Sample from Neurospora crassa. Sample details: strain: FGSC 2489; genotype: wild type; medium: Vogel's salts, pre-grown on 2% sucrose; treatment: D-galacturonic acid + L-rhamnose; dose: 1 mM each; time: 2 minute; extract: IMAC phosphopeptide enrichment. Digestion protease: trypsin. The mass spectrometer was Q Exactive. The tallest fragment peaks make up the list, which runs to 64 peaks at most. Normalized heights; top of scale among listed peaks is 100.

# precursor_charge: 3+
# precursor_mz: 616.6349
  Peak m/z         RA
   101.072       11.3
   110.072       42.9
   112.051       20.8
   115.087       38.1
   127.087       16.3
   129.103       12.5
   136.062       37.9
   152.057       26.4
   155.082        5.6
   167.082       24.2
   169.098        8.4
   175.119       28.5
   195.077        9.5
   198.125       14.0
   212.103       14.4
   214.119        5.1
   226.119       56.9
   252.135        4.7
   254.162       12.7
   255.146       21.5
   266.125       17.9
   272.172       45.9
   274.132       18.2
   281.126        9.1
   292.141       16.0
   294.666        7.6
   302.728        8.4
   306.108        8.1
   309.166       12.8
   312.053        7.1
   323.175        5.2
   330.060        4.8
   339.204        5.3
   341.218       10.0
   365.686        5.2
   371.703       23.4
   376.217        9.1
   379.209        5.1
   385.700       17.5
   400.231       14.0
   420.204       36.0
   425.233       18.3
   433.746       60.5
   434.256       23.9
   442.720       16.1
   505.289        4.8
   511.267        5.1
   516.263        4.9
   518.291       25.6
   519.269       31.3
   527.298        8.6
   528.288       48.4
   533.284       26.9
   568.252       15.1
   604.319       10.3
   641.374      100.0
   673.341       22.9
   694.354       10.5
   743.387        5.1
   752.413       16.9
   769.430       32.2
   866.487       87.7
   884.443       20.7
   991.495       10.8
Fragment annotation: y1 +R = 175.12; y2 +P = 272.17; y3 +Q = 400.23; y4 +Q = 528.29; y5 +L = 641.37; y6 +Q = 769.43; y7 +P = 866.49; y7²⁺ = 433.75; b2 +GP = 155.08; b3 +H = 292.14; b4 +Q = 420.20; b5 +I = 533.28; b6 +A = 604.32; y2-H2O = 254.16; y2-NH3 = 255.15; y4-NH3 = 511.27; y6-NH3 = 752.41; y7-NH3²⁺ = 425.23; b3-H2O = 274.13; b5-NH3 = 516.26; b7-H3PO4 = 673.34; b8-H3PO4²⁺ = 385.70; b9-H3PO4 = 884.44; b9-H3PO4²⁺ = 442.72; a2 = 127.09; a5 = 505.29; int PQ-CO = 198.13; int PN = 212.10; int PQ = 226.12; int HQ = 266.13; int PQL = 339.20; int HQI = 379.21; immonium Q = 101.07; immonium H = 110.07
Top candidate: GPHQIAS(+79.97)PNPQLQQPR (prob. 99%)
PTMs: phosphorylation on S7
Elemental formula: C76H123N26O26P
Calculated mass: 1846.8839 Da
Intensity explained: 67%
Bond coverage: 12 of 15
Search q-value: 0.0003
Residues the ladder does not order: G1-P2, S7-N9